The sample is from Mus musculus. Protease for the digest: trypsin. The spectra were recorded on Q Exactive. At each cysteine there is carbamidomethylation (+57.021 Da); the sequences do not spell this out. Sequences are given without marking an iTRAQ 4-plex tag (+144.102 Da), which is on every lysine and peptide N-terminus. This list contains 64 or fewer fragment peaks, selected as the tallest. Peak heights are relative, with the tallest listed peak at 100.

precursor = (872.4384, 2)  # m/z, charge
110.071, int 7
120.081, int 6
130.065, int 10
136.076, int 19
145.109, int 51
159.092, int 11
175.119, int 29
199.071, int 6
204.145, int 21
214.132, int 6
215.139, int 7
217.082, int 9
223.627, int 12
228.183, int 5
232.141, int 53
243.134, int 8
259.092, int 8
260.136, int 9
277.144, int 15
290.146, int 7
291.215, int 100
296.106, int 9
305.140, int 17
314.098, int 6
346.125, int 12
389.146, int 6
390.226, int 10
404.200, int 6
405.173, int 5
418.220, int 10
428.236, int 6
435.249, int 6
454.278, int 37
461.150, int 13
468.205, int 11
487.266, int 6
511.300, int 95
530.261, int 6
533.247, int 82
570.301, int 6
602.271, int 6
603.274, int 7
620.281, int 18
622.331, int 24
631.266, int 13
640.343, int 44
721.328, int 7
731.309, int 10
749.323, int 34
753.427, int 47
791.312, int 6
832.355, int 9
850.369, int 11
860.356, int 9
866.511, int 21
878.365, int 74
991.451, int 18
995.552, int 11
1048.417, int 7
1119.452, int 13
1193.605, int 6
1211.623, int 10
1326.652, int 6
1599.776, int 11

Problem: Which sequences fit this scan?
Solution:
  SWDSEEILEGYK (confident, 99%)

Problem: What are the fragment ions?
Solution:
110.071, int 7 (unassigned)
120.081, int 6 (unassigned)
130.065, int 10 (unassigned)
136.076, int 19 (Imm-Y)
145.109, int 51 (intact tag)
159.092, int 11 (Imm-W)
175.119, int 29 (unassigned)
199.071, int 6 (internal SE-H2O)
204.145, int 21 (a1)
214.132, int 6 (unassigned)
215.139, int 7 (internal EI-CO)
217.082, int 9 (internal SE)
223.627, int 12 (unassigned)
228.183, int 5 (unassigned)
232.141, int 53 (b1)
243.134, int 8 (internal EI)
259.092, int 8 (internal EE)
260.136, int 9 (unassigned)
277.144, int 15 (unassigned)
290.146, int 7 (unassigned)
291.215, int 100 (y1)
296.106, int 9 (unassigned)
305.140, int 17 (unassigned)
314.098, int 6 (unassigned)
346.125, int 12 (internal SEE)
389.146, int 6 (internal WDS)
390.226, int 10 (a2)
404.200, int 6 (unassigned)
405.173, int 5 (unassigned)
418.220, int 10 (b2)
428.236, int 6 (unassigned)
435.249, int 6 (unassigned)
454.278, int 37 (y2)
461.150, int 13 (internal DSEE)
468.205, int 11 (unassigned)
487.266, int 6 (unassigned)
511.300, int 95 (y3)
530.261, int 6 (unassigned)
533.247, int 82 (b3)
570.301, int 6 (unassigned)
602.271, int 6 (b4-H2O)
603.274, int 7 (unassigned)
620.281, int 18 (b4)
622.331, int 24 (y4-H2O)
631.266, int 13 (unassigned)
640.343, int 44 (y4)
721.328, int 7 (a5)
731.309, int 10 (b5-H2O)
749.323, int 34 (b5)
753.427, int 47 (y5)
791.312, int 6 (unassigned)
832.355, int 9 (unassigned)
850.369, int 11 (a6)
860.356, int 9 (b6-H2O)
866.511, int 21 (y6)
878.365, int 74 (b6)
991.451, int 18 (b7)
995.552, int 11 (y7)
1048.417, int 7 (unassigned)
1119.452, int 13 (unassigned)
1193.605, int 6 (unassigned)
1211.623, int 10 (y9)
1326.652, int 6 (y10)
1599.776, int 11 (unassigned)

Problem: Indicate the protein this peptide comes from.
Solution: Asparagine--tRNA ligase, cytoplasmic (Nars1, Q8BP47), residues 490 to 501.

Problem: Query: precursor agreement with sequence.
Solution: A theoretical m/z of 872.4376 puts the error at +0.9 ppm.